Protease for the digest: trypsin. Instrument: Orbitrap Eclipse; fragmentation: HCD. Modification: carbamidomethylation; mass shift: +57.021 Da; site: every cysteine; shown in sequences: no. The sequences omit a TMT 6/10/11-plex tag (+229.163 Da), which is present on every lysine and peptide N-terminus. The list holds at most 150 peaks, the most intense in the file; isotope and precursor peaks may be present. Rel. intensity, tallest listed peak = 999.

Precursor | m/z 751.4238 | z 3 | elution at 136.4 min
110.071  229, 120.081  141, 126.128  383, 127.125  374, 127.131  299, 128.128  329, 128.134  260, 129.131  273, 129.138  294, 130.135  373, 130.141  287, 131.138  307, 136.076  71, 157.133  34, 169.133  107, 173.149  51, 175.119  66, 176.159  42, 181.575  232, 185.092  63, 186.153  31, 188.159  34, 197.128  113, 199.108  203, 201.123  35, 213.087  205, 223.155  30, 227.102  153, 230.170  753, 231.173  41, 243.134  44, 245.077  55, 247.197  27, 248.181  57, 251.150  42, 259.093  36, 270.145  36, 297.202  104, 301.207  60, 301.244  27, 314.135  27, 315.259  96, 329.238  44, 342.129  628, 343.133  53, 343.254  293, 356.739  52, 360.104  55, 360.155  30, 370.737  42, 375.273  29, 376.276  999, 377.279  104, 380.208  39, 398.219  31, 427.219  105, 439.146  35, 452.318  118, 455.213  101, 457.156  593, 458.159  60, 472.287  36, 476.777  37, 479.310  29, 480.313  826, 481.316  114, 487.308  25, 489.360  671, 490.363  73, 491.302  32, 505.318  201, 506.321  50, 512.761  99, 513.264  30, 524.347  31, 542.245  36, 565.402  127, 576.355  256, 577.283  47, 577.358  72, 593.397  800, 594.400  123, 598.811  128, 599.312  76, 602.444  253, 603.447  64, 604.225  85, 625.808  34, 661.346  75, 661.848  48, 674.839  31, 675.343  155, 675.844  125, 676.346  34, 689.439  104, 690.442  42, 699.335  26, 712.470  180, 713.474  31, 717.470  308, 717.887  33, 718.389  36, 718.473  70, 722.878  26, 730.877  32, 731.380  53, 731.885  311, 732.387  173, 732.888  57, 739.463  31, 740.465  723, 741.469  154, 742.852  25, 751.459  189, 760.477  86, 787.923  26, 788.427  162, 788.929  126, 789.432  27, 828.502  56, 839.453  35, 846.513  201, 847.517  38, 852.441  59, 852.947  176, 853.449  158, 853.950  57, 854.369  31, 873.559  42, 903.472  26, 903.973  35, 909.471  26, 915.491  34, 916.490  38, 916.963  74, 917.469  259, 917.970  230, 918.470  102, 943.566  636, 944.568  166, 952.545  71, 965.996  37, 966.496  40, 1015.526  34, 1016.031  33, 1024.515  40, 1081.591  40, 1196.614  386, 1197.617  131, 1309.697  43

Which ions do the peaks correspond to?
376.276 y1, 489.360 y2, 602.444 y3, 717.470 y4, 846.513 y5, 943.566 y6, 472.287 y6 2+, 343.254 b1, 480.313 b2, 593.397 b3, 297.202 b3 2+, 740.465 b4, 370.737 b4 2+, 952.545 b6, 476.777 b6 2+, 1081.591 b7, 1196.614 b8, 598.811 b8 2+, 1309.697 b9, 828.502 y5-H2O, 315.259 a1, 452.318 a2, 565.402 a3, 712.470 a4, 185.092 internal PD-CO, 199.108 internal PE-CO, 213.087 internal PD, 223.155 internal HL-CO, 227.102 internal PE, 245.077 internal DE, 251.150 internal HL, 342.129 internal PDE, 360.104 internal DED, 360.155 internal FPD, 398.219 internal HLF, 455.213 internal EDIP, 457.156 internal PDED, 110.071 Imm-H, 120.081 Imm-F, 230.170 cleaved tag, 126.128 tag reporter, 127.125 tag reporter, 127.131 tag reporter, 128.128 tag reporter, 128.134 tag reporter, 129.131 tag reporter, 129.138 tag reporter, 130.135 tag reporter, 130.141 tag reporter, 131.138 tag reporter, 231.173 cleaved tag isotope, 343.133 internal PDE isotope, 377.279 y1 isotope, 458.159 internal PDED isotope, 481.316 b2 isotope, 490.363 y2 isotope, 594.400 b3 isotope, 599.312 b8 2+ isotope, 603.447 y3 isotope, 713.474 a4 isotope, 718.473 y4 isotope, 741.469 b4 isotope, 847.517 y5 isotope, 944.568 y6 isotope, 1197.617 b8 isotope

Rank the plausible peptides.
LHLFPDEDIPEDILK, probability 99%

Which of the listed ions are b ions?
b1, b2, b3, b4, b6, b7, b8 and b9.